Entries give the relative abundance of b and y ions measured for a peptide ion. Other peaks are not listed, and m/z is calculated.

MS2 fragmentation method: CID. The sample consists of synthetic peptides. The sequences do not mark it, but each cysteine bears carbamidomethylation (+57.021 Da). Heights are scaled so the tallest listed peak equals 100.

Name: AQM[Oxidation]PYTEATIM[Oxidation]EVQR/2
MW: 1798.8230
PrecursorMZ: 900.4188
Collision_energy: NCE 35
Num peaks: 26
303.178 6 y2
347.138 15 b3
402.246 6 y3
531.289 14 y4
607.254 5 b5
678.324 44 y5
708.302 6 b6
727.353 10 y12^2
791.408 25 y6
800.871 97 y13^2
837.345 15 b7
864.900 2 y14^2
892.456 28 y7
908.382 2 b8
963.493 34 y8
1009.430 8 b9
1092.535 24 y9
1122.514 12 b10
1193.583 21 y10
1269.549 5 b11
1356.646 3 y11
1398.592 3 b12
1453.699 100 y12
1497.660 6 b13
1600.734 4 y13
1625.719 5 b14

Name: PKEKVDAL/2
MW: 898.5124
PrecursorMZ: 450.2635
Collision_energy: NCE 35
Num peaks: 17
132.102 4 y1
203.139 13 y2
226.155 31 b2
291.684 2 b5^2
318.166 4 y3
349.198 19 b6^2
355.198 16 b3
384.716 100 b7^2
401.737 30 y7^2
417.234 4 y4
483.293 8 b4
545.329 14 y5
582.361 14 b5
674.372 93 y6
697.388 27 b6
768.425 16 b7
802.467 20 y7

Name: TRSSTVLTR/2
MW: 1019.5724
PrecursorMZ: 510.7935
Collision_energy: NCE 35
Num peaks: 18
175.119 18 y1
216.614 2 b4^2
258.156 8 b2
276.167 5 y2
345.188 3 b3
373.214 2 b7^2
389.251 8 y3
423.738 2 b8^2
432.220 2 b4
460.270 8 y8^2
488.319 100 y4
533.268 2 b5
589.367 11 y5
632.336 15 b6
676.399 11 y6
745.420 27 b7
763.431 46 y7
846.468 15 b8

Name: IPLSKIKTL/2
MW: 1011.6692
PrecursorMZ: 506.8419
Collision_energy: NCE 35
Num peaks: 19
211.144 5 b2
233.150 5 y2
324.228 2 b3
345.231 1 y6^2
361.245 2 y3
390.771 3 b7^2
401.773 5 y7^2
411.260 2 b4
441.295 31 b8^2
450.300 100 y8^2
474.329 5 y4
539.355 3 b5
602.424 3 y5
652.439 2 b6
689.456 8 y6
780.534 6 b7
802.540 11 y7
881.582 3 b8
899.592 4 y8

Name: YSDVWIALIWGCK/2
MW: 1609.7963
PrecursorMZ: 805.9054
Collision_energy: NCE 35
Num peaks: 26
251.103 1 b2
307.143 5 y2
364.165 28 y3
366.130 12 b3
465.198 18 b4
550.244 100 y4
573.810 2 y9^2
623.344 10 y10^2
651.277 30 b5
663.328 54 y5
680.858 2 y11^2
724.374 1 y12^2
764.361 45 b6
776.412 61 y6
835.398 27 b7
847.449 92 y7
948.483 42 b8
960.534 74 y8
1061.567 61 b9
1146.613 96 y9
1245.681 7 y10
1247.646 36 b10
1304.667 7 b11
1360.708 8 y11
1447.740 2 y12
1464.698 9 b12

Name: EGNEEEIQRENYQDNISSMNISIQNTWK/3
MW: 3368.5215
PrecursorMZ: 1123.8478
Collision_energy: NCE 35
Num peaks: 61
333.192 3 y2
430.157 2 b4
434.240 4 y3
495.274 2 y8^2
543.247 2 b9^2
548.283 13 y4
559.199 2 b5
607.768 1 b10^2
661.332 2 y11^2
664.789 2 b11^2
676.341 17 y5
688.242 2 b6
704.848 2 y12^2
746.321 3 b12^2
761.390 2 y13^2
789.425 13 y6
801.326 7 b7
810.350 5 b13^2
818.412 2 y14^2
867.864 8 b14^2
876.457 100 y7
924.885 16 b15^2
929.385 4 b8
939.954 3 y16^2
981.427 63 b16^2
989.541 21 y8
1021.486 9 y17^2
1024.943 13 b17^2
1068.459 10 b18^2
1078.507 8 y18^2
1085.486 9 b9
1103.584 44 y9
1133.979 2 b19^2
1143.029 1 y19^2
1191.001 20 b20^2
1214.528 8 b10
1221.079 8 y20^2
1234.625 25 y10
1247.543 71 b21^2
1285.109 14 y21^2
1291.059 3 b22^2
1321.657 25 y11
1328.571 12 b11
1341.651 10 y22^2
1347.601 8 b23^2
1406.172 3 y23^2
1408.689 70 y12
1411.630 9 b24^2
1468.652 7 b25^2
1470.693 3 y24^2
1491.635 12 b12
1521.773 5 y13
1535.215 4 y25^2
1612.215 5 b27^2
1619.693 6 b13
1620.747 3 y27^2
1635.816 5 y14
1734.720 4 b14
1750.843 2 y15
1878.901 1 y16
1961.847 4 b16